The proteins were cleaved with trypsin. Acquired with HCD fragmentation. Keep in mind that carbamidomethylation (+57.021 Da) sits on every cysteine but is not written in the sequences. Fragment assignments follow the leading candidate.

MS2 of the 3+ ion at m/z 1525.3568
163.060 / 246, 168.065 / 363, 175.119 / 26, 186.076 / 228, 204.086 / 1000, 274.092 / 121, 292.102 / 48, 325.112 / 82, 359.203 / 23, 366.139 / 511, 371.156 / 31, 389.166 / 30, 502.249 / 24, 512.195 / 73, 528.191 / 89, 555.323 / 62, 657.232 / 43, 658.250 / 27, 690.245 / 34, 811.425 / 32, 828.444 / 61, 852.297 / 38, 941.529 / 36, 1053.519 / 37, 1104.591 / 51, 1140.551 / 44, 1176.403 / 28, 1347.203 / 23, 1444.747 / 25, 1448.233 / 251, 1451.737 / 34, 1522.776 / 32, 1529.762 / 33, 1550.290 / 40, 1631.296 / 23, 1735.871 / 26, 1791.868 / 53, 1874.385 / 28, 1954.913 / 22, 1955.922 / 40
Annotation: none made
Putative IDs: none found